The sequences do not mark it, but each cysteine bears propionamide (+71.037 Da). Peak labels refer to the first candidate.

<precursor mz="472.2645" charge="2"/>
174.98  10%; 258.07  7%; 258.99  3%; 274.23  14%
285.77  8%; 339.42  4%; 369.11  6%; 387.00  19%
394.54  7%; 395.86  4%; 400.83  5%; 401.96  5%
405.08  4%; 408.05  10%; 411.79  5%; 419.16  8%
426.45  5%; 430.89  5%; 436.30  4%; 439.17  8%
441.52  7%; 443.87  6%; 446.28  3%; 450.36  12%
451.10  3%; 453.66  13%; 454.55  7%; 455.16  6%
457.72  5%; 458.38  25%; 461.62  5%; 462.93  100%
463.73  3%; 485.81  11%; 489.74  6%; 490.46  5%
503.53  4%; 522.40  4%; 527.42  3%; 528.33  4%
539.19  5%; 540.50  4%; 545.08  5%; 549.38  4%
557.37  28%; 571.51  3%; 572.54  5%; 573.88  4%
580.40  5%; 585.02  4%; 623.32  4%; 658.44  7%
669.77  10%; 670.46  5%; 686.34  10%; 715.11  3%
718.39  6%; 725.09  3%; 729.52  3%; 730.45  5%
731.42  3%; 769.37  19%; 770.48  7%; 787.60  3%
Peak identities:
y1	174.98
y2	274.23
y4	458.38
y5	557.37
y6	686.34
b3	258.07
b8	769.37
b4 or y3	387.00
p-18^2	462.93
b8 13C	770.48
Sequence: AGEEVALVR
How sure: confident, 99%
PTMs: none
Elemental formula: C40H70N12O14
Precursor mass error: +1.1 ppm
Bonds covered: 5 of 8
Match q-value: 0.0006
Source protein: Sulfate adenylyltransferase (sat, A0ABQ0EAQ0)
Organism: Desulfovibrio falkowii
Measured neutral mass: 942.514 Da

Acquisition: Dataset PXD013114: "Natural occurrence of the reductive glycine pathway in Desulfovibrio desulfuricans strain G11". In terms of species, the sample is from Desulfovibrio falkowii. Recorded for this sample: strain: G11 (DSM 7057); material: cells; medium: heterotrophic (acetate/H2/CO2/sulphate); time: late exponential phase. Proteins were digested with trypsin. Acquired on LTQ Orbitrap with CID. MS2 resolution: low (0.5 m/z tolerance).